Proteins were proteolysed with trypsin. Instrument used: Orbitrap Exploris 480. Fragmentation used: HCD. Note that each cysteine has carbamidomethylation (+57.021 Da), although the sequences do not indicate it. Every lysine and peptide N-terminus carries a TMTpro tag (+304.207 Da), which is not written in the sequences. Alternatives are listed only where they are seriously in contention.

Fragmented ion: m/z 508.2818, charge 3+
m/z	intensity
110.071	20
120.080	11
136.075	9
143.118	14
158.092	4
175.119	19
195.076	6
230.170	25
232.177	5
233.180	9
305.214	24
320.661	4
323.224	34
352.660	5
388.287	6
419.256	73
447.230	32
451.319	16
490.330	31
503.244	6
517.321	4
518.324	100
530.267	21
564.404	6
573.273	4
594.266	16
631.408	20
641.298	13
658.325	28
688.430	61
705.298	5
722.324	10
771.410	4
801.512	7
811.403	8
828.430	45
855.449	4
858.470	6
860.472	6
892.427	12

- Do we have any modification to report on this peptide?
  Yes (oxidation on M7).

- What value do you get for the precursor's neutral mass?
  The neutral mass is 1521.824 Da, from (m/z − 1.00728) × 3.

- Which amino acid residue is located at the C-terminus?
  Arginine (R).

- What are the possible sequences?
  NVIGLQM(ox)GTNR
Match confidence: very strong, 99%

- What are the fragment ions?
  y1 (175.119), y4 (447.230), y5 (594.266), y6 (722.324), y8 (892.427), b1 (419.256), b2 (518.324), b3 (631.408), b4 (688.430), b5 (801.512), y1-NH3 (158.092), y5-CH4SO (530.267), y6-CH4SO (658.325), y6-NH3 (705.298), y6-H2O++ (352.660), y7-CH4SO (771.410), y8-CH4SO (828.430), a2 (490.330), cleaved tag (305.214)

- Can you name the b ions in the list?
  b1, b2, b3, b4 and b5.

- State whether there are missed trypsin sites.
  No missed sites.